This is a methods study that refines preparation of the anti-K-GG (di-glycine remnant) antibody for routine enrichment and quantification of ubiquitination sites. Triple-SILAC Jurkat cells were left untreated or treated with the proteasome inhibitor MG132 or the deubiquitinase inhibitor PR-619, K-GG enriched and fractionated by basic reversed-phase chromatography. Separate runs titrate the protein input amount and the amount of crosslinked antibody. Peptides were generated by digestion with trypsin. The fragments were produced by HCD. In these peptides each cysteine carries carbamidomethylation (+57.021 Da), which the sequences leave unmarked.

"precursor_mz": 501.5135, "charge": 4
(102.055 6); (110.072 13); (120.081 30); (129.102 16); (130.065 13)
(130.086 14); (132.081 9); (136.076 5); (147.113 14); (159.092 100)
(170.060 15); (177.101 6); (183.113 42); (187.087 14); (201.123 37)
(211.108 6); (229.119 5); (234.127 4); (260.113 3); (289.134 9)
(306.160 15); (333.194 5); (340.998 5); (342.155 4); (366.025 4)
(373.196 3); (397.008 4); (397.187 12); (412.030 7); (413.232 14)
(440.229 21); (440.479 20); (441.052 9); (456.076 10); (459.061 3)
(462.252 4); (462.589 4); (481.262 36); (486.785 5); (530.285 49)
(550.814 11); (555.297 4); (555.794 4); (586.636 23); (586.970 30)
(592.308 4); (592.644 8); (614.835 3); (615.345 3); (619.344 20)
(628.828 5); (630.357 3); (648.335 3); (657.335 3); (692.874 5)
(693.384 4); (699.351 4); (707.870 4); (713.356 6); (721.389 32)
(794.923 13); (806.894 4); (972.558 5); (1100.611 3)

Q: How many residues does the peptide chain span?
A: It has 16 residues.

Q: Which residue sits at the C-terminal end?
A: Lysine, K.

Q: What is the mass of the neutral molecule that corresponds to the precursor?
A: It is 2002.025 Da, since (m/z − 1.00728) × 4 gives that value.

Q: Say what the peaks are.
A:
  102.055 a1
  110.072 imm. H
  120.081 imm. F
  129.102 y1-H2O
  130.086 y1-NH3
  147.113 y1
  159.092 imm. W
  201.123 a2
  211.108 b2-H2O
  229.119 b2
  333.194 y2
  342.155 int. GFH
  397.187 b3-H2O
  413.232 y10+++
  462.252 y11+++
  462.589 y11+++ M+1
  481.262 y12+++
  486.785 y8++
  530.285 y13+++
  550.814 y9++
  592.308 y14+++
  592.644 y14+++ M+1
  619.344 y10++
  630.357 y5
  692.874 y11++
  721.389 y12++
  794.923 y13++
  972.558 y8
  1100.611 y9

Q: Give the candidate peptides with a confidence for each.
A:
1) EVWFGFHQSVRPSLWK | 99%

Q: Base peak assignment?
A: At m/z 159.092 the ion is imm. W, which denotes the immonium ion of tryptophan.

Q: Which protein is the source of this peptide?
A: Protein argonaute-2 (AGO2, Q9UKV8), residues 197 to 212.

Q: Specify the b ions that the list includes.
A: b2.